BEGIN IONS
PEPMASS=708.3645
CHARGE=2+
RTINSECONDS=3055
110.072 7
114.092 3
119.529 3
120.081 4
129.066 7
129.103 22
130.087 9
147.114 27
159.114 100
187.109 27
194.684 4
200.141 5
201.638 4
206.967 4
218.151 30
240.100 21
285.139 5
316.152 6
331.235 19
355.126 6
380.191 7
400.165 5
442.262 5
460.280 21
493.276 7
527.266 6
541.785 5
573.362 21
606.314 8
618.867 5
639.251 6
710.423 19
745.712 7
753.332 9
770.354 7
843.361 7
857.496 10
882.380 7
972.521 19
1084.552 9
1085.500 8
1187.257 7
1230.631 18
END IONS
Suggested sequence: SVEQDFHLEIAK
Probability: 0.99
Modified residues: none
Chemical formula: C63H98N16O21
Calculated monoisotopic mass: 1414.7092 Da
Mass error: +3.7 ppm
Cleavages seen: 10 of 11
Protein: Twinfilin-2 (TWF2, Q6IBS0)
Order not shown by the fragments: S1-V2
Peak labels:
147.114 → y1
218.151 → y2
331.235 → y3
460.280 → y4
573.362 → y5
710.423 → y6
857.496 → y7
972.521 → y8
187.109 → b2
316.152 → b3
843.361 → b7
1085.500 → b9
129.103 → y1-18
130.087 → y1-17
200.141 → y2-18
442.262 → y4-18
541.785 → y9-18^2+
606.314 → y10-18^2+
159.114 → a2
285.139 → int(FH)
400.165 → int(DFH)
493.276 → int(HLEI)
527.266 → int(FHLE)
110.072 → imm(H)
120.081 → imm(F)

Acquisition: Organism(s): Homo sapiens. Fragmentation: HCD.